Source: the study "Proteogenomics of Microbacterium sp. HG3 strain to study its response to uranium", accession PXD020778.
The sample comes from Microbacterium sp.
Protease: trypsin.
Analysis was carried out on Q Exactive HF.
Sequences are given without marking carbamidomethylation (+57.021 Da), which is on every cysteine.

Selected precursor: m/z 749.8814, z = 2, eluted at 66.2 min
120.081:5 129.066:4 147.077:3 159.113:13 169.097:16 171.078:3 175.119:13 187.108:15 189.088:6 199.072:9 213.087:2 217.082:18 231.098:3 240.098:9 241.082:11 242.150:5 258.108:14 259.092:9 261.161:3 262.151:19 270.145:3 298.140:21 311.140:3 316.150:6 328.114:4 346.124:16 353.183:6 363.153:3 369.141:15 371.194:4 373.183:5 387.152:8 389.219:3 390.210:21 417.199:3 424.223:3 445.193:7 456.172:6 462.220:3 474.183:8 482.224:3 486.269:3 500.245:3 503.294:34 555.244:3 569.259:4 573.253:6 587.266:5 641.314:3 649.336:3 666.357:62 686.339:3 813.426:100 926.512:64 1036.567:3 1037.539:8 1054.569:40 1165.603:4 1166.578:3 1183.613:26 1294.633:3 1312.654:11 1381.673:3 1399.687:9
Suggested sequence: VSEEQLFYLQSR
Probability correct: 0.99
Modified residues: none
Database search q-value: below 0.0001
Measured neutral mass: 1497.748 Da
Order not shown by the fragments: none
Annotated peaks:
120.081 5 imm. F
129.066 4 unassigned
147.077 3 unassigned
159.113 13 a2
169.097 16 b2-H2O
171.078 3 unassigned
175.119 13 y1
187.108 15 b2
189.088 6 int. SE-CO
199.072 9 int. SE-H2O
213.087 2 unassigned
217.082 18 int. SE
231.098 3 int. EE-CO
240.098 9 int. EQ-H2O
241.082 11 int. EE-H2O
242.150 5 int. QL
258.108 14 int. EQ
259.092 9 int. EE
261.161 3 int. LF
262.151 19 y2
270.145 3 unassigned
298.140 21 b3-H2O
311.140 3 int. FY
316.150 6 b3
328.114 4 int. SEE-H2O
346.124 16 int. SEE
353.183 6 int. EQL-H2O
363.153 3 unassigned
369.141 15 int. EEQ-H2O
371.194 4 int. EQL
373.183 5 y3-NH3
387.152 8 int. EEQ
389.219 3 int. QLF
390.210 21 y3
417.199 3 a4
424.223 3 int. LFY
445.193 7 b4
456.172 6 unassigned
462.220 3 unassigned
474.183 8 int. SEEQ
482.224 3 unassigned
486.269 3 y4-NH3
500.245 3 unassigned
503.294 34 y4
555.244 3 b5-H2O
569.259 4 unassigned
573.253 6 b5
587.266 5 unassigned
641.314 3 unassigned
649.336 3 y5-NH3
666.357 62 y5
686.339 3 b6
813.426 100 y6
926.512 64 y7
1036.567 3 y8-H2O
1037.539 8 y8-NH3
1054.569 40 y8
1165.603 4 y9-H2O
1166.578 3 y9-NH3
1183.613 26 y9
1294.633 3 y10-H2O
1312.654 11 y10
1381.673 3 y11-H2O
1399.687 9 y11